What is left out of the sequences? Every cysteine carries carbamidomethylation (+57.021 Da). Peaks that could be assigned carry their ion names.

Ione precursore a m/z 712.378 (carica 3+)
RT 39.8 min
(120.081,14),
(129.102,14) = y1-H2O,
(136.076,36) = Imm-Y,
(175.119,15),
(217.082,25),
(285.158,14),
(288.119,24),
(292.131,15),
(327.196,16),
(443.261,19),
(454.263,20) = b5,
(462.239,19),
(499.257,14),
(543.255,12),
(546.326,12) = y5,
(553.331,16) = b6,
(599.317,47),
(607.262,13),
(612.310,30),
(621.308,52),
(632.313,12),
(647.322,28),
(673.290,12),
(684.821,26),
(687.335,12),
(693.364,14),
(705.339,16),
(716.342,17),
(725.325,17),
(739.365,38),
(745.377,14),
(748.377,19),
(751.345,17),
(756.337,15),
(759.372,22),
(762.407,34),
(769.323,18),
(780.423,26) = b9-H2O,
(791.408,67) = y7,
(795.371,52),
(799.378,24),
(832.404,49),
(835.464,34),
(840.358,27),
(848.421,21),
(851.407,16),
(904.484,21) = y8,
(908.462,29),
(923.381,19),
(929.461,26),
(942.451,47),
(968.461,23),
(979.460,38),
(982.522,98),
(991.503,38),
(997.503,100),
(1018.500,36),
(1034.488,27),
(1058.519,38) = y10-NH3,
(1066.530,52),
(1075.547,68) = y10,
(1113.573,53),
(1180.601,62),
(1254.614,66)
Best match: VPASVVASSYVGNINMNSVVK
Match confidence: 0.90
Alternatives: none found
Elemental formula: C93H155N25O30S; Calculated mass: 2134.1092 Da; Bonds covered: 6 of 20; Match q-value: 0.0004; Measured neutral mass: 2134.112 Da; Residues whose order the peaks leave open: V1-V5, A7-V11, G12-N13, N15-M16, N17-K21

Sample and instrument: The sample was taken from Polytomella sp. SAG 198.80. The study asks which metabolic pathways let the non-photosynthetic green alga Polytomella sp. assimilate butyrate, a volatile fatty acid found in dark fermentation effluents. Cells were grown on acetate or butyrate at 1 gC/L, sampled in exponential phase and compared by label-free quantitative proteomics, with three biological replicates per carbon source. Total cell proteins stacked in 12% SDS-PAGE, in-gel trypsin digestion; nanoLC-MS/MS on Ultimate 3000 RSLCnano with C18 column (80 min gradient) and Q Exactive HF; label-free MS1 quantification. The digestion used trypsin. MS used: Q Exactive HF.